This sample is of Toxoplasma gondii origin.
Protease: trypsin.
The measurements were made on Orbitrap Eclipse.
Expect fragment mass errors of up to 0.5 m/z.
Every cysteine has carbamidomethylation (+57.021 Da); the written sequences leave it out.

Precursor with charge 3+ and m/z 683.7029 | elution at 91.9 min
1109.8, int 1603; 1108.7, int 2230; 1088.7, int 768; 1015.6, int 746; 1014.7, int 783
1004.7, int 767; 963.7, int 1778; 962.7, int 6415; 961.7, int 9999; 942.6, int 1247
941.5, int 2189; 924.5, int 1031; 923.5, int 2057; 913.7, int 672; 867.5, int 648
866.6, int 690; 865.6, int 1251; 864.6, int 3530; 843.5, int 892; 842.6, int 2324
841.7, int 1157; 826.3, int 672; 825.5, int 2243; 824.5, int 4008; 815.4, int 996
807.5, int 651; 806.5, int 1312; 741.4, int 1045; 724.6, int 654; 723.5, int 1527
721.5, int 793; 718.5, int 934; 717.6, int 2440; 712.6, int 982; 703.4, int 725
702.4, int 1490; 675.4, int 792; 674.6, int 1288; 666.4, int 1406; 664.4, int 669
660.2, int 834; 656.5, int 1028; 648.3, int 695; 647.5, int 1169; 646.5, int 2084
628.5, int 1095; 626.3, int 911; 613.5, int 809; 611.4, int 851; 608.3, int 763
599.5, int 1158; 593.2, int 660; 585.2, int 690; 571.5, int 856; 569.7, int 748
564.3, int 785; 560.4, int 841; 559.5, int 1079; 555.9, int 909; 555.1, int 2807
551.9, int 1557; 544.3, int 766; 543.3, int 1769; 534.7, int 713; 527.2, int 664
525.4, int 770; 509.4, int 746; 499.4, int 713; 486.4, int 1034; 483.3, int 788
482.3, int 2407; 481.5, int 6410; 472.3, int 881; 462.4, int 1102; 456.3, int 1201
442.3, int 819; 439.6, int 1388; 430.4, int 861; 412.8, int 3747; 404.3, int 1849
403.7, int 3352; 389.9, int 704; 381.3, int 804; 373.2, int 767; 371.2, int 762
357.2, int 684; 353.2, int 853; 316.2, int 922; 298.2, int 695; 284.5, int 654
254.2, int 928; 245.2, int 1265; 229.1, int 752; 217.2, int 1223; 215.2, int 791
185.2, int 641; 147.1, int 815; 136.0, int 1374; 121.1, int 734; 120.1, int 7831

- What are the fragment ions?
    147.1 y1
  430.4 y4
  559.5 y5
  646.5 y6
  717.6 y7
  864.6 y8
  961.7 y9
  481.5 y9^2+
  1108.7 y10
  555.1 y10^2+
  298.2 b3
  456.3 b5
  543.3 b6
  741.4 b8
  842.6 b9
  941.5 b10
  1088.7 b11
  702.4 b14^2+
  628.5 y6-H2O
  525.4 b6-H2O
  723.5 b8-H2O
  824.5 b9-H2O
  462.4 b10-H2O^2+
  120.1 imm. F
  544.3 b6 isotope
  647.5 y6 isotope
  718.5 y7 isotope
  724.6 b8-H2O isotope
  825.5 b9-H2O isotope
  843.5 b9 isotope
  865.6 y8 isotope
  942.6 b10 isotope
  962.7 y9 isotope
  1109.8 y10 isotope

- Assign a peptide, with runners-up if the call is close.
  {"TPVSASPTTVFPFASEGLLK": "high, 98%"}